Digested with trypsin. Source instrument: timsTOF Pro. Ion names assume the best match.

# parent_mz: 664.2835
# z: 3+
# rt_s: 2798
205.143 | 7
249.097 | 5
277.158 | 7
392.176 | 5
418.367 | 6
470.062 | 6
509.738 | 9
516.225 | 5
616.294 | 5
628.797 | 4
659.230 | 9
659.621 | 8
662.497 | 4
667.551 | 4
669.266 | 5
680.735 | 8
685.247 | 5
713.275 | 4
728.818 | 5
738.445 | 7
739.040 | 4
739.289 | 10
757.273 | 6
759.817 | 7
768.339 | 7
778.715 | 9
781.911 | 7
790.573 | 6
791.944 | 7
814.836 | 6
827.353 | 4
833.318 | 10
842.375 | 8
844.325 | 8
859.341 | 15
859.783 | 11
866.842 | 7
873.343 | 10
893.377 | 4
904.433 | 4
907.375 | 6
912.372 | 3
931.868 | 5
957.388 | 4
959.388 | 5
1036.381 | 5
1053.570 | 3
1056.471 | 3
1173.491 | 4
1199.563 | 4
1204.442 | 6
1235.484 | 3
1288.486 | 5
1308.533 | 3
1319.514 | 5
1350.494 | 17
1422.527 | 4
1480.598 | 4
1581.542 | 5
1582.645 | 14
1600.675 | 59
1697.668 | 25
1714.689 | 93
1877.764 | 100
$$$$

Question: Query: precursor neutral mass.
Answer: It comes to 1989.829 Da, via (m/z − 1.00728) × 3.

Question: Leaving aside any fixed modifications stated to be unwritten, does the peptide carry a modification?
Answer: Yes, the peptide bears oxidation on M14.

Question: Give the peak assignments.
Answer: y7 = 842.375; y8 +D = 957.388; y9 +V = 1056.471; y11 +HD = 1308.533; y15 = 1714.689; y16 +Y = 1877.764; b2 +LY = 277.158; b3 +D = 392.176; b15 = 1697.668; y14-17 = 1582.645

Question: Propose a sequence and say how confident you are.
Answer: LYDGSFHDVDSNEM(ox)AFK - 98%

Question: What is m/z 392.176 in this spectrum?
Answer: m/z 392.176 = b3; the first 3 residues (LYD), charge 1+.

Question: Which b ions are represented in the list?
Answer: b2, b3 and b15.